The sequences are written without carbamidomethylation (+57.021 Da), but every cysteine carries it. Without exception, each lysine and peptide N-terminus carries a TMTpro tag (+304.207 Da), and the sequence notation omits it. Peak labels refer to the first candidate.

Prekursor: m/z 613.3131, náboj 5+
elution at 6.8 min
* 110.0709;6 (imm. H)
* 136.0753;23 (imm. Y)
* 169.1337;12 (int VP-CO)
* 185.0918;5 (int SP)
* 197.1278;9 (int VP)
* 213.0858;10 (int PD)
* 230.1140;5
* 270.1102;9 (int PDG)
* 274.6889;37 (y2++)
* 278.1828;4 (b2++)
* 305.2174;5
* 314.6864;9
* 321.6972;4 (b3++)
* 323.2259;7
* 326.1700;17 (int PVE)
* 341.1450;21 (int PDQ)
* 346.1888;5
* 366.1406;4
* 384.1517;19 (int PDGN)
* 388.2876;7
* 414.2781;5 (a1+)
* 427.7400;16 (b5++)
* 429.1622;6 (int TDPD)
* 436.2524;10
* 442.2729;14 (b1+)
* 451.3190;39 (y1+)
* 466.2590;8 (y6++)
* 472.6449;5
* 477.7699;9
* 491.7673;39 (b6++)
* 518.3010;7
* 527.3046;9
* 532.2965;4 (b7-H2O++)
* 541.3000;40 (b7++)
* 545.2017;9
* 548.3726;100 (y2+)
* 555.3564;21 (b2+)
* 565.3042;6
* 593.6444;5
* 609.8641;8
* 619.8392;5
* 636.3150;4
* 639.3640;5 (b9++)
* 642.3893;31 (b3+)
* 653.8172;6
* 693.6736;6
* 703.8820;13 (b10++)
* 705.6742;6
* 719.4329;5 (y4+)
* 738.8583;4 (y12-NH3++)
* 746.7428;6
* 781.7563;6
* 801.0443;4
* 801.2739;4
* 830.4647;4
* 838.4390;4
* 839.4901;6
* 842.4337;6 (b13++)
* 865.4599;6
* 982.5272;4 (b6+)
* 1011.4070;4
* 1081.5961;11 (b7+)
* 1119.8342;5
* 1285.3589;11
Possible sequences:
1. HISPDQVPVEYGGTMTDPDGNPK: 99%
Monoisotopic mass: 3061.5312 Da; Precursor mass error: -0.7 ppm; Backbone bonds with an ion: 13 of 22; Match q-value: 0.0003; Protein match: SEC14-like protein 2 (SEC14L2, O76054); Species: Homo sapiens; Observed mass: 3061.529 Da

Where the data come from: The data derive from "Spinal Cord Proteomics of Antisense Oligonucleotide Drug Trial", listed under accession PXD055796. The sample is from Homo sapiens. Recorded for this sample: run type: fraction series; material: spinal cord tissue; extract: high-pH reversed-phase peptide fraction; fraction: 62. Peptides were produced with trypsin as the protease. Spectra were recorded on Orbitrap Astral using HCD fragmentation.